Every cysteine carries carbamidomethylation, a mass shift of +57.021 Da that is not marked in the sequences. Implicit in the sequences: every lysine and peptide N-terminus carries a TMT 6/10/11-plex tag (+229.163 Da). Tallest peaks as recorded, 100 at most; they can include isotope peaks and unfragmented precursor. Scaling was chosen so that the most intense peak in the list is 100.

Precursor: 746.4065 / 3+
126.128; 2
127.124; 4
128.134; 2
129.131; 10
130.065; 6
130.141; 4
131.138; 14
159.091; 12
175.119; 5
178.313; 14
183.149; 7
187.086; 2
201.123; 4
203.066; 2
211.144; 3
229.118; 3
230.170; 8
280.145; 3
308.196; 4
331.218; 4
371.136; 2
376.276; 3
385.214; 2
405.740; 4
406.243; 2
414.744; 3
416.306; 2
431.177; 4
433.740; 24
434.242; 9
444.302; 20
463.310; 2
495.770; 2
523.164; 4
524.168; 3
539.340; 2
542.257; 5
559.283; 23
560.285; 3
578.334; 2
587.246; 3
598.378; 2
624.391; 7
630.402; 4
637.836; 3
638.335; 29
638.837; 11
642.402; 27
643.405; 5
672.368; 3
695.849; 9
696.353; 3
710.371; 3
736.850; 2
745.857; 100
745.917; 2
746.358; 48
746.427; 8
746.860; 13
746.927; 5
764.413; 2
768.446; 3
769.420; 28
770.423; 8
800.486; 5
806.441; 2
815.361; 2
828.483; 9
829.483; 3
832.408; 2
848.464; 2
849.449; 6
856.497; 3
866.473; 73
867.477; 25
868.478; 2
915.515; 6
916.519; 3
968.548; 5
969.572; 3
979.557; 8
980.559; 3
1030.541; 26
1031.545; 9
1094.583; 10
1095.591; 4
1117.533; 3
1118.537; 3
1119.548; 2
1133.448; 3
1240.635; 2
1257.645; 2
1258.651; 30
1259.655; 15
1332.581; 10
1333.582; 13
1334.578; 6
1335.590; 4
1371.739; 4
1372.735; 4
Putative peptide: TLPTWSDIDLPPIPSAER (confidence 0.99)
Modifications: only the fixed ones; Chemical formula: C99[13C]4H162N23[15N]O31; Theoretical neutral mass: 2236.1942 Da; Backbone bonds with an ion: 13 of 17; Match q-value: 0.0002; Order not fixed by the main ion series: P3-T4, P14-E17
What each peak is:
- y8, 866.473
- b9, 1258.651
- y7, 769.420
- b4, 642.402
- b7, 1030.541
- y8 isotope, 867.477
- y8^2+, 433.740
- y5, 559.283
- b2, 444.302
- b9 isotope, 1259.655
- reporter ion, 131.138
- Imm-W, 159.091
- reporter ion, 129.131
- y10, 1094.583
- b5, 828.483
- b7 isotope, 1031.545
- y8^2+ isotope, 434.242
- y7 isotope, 770.423
- whole tag, 230.170
- y9, 979.557
- b4-18, 624.391
- LP-28 internal, 183.149
- b6, 915.515
- y8-17, 849.449
- y1, 175.119
- b4 isotope, 643.405
- a5, 800.486
- y5-17, 542.257
- reporter ion, 127.124
- reporter ion, 130.141
- b1, 331.218
- LPP internal, 308.196
- b10 isotope, 1372.735
- y10 isotope, 1095.591
- SDID internal, 431.177
- b10, 1371.739
- DI-28 internal, 201.123
- y5 isotope, 560.285
- y6, 672.368
- DI internal, 229.118
- LP internal, 211.144
- y9 isotope, 980.559
- y5^2+, 280.145
- PTWSD internal, 587.246
- b5 isotope, 829.483
- b6 isotope, 916.519
- a2, 416.306
- SD internal, 203.066
- y8 2nd isotope, 868.478
- y7^2+, 385.214
- y8-18, 848.464
- reporter ion, 126.128
- reporter ion, 128.134
- b9-18, 1240.635

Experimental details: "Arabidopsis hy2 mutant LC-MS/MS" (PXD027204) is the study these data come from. organism=Arabidopsis thaliana. The sample: strain: Col-4; material: seedlings; genotype: wild type; medium: half-strength Murashige and Skoog, 1% sucrose, agar; fraction: 5. The sample was digested using trypsin. Fragment spectra were generated by HCD and measured on Orbitrap Fusion Lumos.